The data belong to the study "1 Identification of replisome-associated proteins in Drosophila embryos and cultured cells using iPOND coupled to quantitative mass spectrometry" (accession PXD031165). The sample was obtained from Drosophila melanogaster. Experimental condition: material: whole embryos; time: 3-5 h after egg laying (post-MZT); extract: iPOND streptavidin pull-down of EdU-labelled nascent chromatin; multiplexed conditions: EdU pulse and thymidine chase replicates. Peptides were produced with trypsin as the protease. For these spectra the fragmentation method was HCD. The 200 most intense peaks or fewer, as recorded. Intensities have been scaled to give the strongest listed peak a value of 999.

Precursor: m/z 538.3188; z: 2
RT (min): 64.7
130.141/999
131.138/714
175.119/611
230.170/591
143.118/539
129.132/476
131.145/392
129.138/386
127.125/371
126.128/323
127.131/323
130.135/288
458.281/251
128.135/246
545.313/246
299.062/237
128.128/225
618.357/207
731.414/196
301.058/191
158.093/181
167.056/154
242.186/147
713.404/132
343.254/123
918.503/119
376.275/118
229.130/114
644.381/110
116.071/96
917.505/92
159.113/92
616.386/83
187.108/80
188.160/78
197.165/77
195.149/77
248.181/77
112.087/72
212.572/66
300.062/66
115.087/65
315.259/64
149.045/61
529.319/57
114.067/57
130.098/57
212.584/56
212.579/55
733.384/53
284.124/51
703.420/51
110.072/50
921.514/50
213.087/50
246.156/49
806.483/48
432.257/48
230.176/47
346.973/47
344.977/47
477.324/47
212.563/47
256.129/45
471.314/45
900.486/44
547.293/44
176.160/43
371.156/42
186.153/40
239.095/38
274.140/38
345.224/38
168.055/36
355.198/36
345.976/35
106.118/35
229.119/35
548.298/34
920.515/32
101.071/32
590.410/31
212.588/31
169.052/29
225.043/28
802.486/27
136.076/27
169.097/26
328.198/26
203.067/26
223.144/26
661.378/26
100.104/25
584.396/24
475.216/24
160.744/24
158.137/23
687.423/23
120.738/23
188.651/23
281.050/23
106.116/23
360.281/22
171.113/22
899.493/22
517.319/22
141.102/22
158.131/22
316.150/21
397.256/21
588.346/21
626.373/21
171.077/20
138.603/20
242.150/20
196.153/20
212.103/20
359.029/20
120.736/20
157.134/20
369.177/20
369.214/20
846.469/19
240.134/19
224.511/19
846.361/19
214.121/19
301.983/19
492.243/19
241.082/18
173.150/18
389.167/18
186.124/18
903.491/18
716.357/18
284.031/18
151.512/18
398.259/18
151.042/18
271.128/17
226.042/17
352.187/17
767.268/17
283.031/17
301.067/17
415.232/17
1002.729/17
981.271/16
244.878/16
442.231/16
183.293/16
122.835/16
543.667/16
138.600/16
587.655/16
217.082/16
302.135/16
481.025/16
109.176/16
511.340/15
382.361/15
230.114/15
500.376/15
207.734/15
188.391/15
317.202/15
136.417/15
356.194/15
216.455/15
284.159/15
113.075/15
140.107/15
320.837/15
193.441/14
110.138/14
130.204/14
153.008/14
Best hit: (tmt)-LDSVSVAR
Estimated probability: 99%
Modifications: a TMT 6/10/11-plex tag on the N-terminus; Molecular formula: C43[13C]4H83N12[15N]O15; Matched intensity: 61%
Fragment annotation: 175.119 [y1]; 246.156 [y2]; 345.224 [y3]; 432.257 [y4]; 618.357 [y6]; 733.384 [y7]; 343.254 [b1]; 458.281 [b2]; 545.313 [b3]; 644.381 [b4]; 731.414 [b5]; 158.093 [y1-NH3]; 229.130 [y2-NH3]; 328.198 [y3-NH3]; 415.232 [y4-NH3]; 716.357 [y7-NH3]; 626.373 [b4-H2O]; 713.404 [b5-H2O]; 315.259 [a1]; 517.319 [a3]; 616.386 [a4]; 703.420 [a5]; 529.319 [prec-H2O²⁺]; 256.129 [SVS-H2O internal]; 274.140 [SVS internal]; 284.124 [DSV-H2O internal]; 302.135 [DSV internal]; 389.167 [DSVS internal]; 112.087 [immonium R-NH3]; 230.170 [intact tag]; 126.128 [reporter]; 127.125 [reporter]; 127.131 [reporter]; 128.128 [reporter]; 128.135 [reporter]; 129.132 [reporter]; 129.138 [reporter]; 130.135 [reporter]; 130.141 [reporter]; 131.138 [reporter]; 131.145 [reporter]